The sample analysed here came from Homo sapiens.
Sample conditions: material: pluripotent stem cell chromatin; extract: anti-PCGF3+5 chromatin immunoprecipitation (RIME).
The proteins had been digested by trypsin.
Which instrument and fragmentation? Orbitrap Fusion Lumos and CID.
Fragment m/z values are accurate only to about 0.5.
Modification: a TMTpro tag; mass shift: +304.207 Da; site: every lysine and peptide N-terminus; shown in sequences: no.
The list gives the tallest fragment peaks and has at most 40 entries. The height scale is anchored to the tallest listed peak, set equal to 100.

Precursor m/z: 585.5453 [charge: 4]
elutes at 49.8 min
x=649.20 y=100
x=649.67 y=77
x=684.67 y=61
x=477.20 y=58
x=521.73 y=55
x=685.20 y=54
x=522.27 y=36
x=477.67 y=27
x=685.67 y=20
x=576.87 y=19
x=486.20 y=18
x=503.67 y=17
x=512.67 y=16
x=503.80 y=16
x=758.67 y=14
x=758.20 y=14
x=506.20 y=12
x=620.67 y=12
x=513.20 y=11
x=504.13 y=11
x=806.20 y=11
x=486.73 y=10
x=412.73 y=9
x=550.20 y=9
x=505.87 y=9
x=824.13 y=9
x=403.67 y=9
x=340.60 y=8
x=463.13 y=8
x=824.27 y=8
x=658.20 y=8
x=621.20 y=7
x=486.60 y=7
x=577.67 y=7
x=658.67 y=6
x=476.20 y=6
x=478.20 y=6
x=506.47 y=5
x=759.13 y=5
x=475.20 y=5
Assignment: GNFGGSFAGSFGGAGGHAPGVAR (probable)
Modified residues: only the fixed ones
Formula: C97[13C]7H152N30[15N]2O30
Error: -0.3 ppm
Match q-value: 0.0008
Taxon: Homo sapiens
Order taken from the database: G1-N2, F3-S6, S10-F11, G13-R23
Matched peaks:
475.20  y11++
476.20  b2
503.67  y12++
506.20  y17+++
620.67  y14++
649.20  y15++
684.67  y16++
758.67  y17++
824.27  b6